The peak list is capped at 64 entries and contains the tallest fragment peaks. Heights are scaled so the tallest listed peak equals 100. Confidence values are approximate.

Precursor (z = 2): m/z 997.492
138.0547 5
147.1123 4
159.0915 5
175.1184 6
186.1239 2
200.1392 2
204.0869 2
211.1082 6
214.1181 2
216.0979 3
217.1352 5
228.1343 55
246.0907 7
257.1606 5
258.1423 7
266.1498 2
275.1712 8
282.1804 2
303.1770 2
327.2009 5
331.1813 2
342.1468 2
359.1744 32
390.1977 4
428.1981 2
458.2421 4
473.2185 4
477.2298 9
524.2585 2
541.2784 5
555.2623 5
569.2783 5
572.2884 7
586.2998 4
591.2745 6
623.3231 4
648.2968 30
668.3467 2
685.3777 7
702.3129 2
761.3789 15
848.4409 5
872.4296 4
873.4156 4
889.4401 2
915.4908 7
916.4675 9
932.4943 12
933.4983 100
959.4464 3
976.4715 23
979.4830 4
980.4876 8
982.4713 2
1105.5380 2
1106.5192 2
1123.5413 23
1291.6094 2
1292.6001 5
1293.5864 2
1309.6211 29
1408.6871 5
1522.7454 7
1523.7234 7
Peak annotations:
  228.1343 b2
  359.1744 b3
  648.2968 y6
  1309.6211 y11
  1123.5413 y10
  976.4715 y9
  761.3789 y7
  477.2298 y4
  275.1712 y2
  1522.7454 y13
  246.0907 internal NM
  258.1423 y2-NH3
  685.3777 b6
  591.2745 y5
  211.1082 b2-NH3
  1408.6871 y12
  569.2783 b5-NH3
  159.0915 imm. W
  1292.6001 y11-NH3
  327.2009 internal LNV
  257.1606 y2-H2O
  390.1977 y3
  458.2421 internal MLNV
  147.1123 y1
  473.2185 internal NMLN
  586.2998 b5
  216.0979 internal SQ
  959.4464 y9-NH3
  889.4401 y8
  342.1468 b3-NH3
  186.1239 internal NV-CO
  668.3467 b6-NH3
  1106.5192 y10-NH3
  1291.6094 y11-H2O
  1105.5380 b9
  331.1813 a3
  200.1392 a2
  214.1181 internal NV
Peptide call: INMLNVWFSQIGNSDQK - near certain
Modified residues: none | Elemental formula: C88H136N24O27S | Theoretical neutral mass: 1992.9727 Da | Share of listed intensity explained: 61% | Bonds covered: 15 of 16 | Observed mass: 1992.969 Da | Order taken from the database: I1-N2

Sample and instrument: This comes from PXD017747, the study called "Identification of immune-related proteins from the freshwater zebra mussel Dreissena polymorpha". The sample was obtained from Dreissena polymorpha. The peptides come from proteins digested with trypsin. Instrument = Q Exactive HF.